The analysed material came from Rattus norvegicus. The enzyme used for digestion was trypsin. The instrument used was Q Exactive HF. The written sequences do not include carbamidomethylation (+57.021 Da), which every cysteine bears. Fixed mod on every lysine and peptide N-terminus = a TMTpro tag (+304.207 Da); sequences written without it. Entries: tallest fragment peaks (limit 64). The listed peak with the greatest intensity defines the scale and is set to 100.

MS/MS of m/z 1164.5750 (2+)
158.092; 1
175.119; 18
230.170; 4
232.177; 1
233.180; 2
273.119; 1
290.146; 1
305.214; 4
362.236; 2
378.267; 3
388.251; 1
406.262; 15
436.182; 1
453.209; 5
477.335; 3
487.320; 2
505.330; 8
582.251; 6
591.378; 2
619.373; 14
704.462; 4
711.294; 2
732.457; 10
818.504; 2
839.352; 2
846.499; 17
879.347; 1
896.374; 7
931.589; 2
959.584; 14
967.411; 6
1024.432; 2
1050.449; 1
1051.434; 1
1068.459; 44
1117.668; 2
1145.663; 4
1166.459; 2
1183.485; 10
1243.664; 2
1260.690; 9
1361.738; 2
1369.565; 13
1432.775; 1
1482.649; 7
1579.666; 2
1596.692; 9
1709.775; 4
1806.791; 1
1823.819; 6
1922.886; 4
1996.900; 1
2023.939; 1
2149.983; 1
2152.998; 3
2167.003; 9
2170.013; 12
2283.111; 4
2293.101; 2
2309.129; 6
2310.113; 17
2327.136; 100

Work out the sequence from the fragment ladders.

Neutral mass 2327.135 Da (precursor m/z 1164.5750, 2+).

y series (read from the C-terminus; start 19.018, water plus a proton):
y1 175.119: +156.101 = R
y2 290.146: +115.027 = D
y3 453.209: +163.063 = Y
y4 582.251: +129.042 = E
y5 711.294: +129.043 = E
y6 839.352: +128.058 = Q
y7 896.374: +57.022 = G
y8 967.411: +71.037 = A
y9 1068.459: +101.048 = T
y10 1183.485: +115.026 = D
y11 1369.565: +186.080 = W
y12 1482.649: +113.084 = L/I
y13 1596.692: +114.043 = N
y14 1709.775: +113.083 = L/I
y15 1823.819: +114.044 = N
y16 1922.886: +99.067 = V
Subtract the last y ion from the whole peptide (MH+): 405.26 = T with the terminal +304.21

b-ion series, N-terminus onward, starting at 1.007 (a proton):
b1 406.262: +405.255 = T with the terminal +304.21
b2 505.330: +99.068 = V
b3 619.373: +114.043 = N
b4 732.457: +113.084 = L/I
b5 846.499: +114.042 = N
b6 959.584: +113.085 = L/I
b7 1145.663: +186.079 = W
b8 1260.690: +115.027 = D
b9 1361.738: +101.048 = T
b10 1432.775: +71.037 = A

Match: TVNLNLWDTAGQEEYDR, calculated mass 2327.135 Da. The masses do not tell L from I, so that choice is not read from the ladders.

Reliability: firm
Marked peaks: y9 (1068.459); y1 (175.119); b5 (846.499); b1 (406.262); b3 (619.373); b6 (959.584); y11 (1369.565); y10 (1183.485); b4 (732.457); b8 (1260.690); y13 (1596.692); b2 (505.330); y7 (896.374); y12 (1482.649); y8 (967.411); y15 (1823.819); y4 (582.251); y3 (453.209); b7 (1145.663); a4 (704.462); y14 (1709.775); y16 (1922.886); intact tag (305.214); a2 (477.335); a1 (378.267); a6 (931.589); y5 (711.294); b2-H2O (487.320); y13-NH3 (1579.666); b9 (1361.738); a5 (818.504); a7 (1117.668); a3 (591.378); y6 (839.352); b8-NH3 (1243.664); y10-NH3 (1166.459); y9-H2O (1050.449); b10 (1432.775); y3-NH3 (436.182); y2 (290.146); y1-NH3 (158.092); y9-NH3 (1051.434); y15-NH3 (1806.791); y2-NH3 (273.119); y7-NH3 (879.347)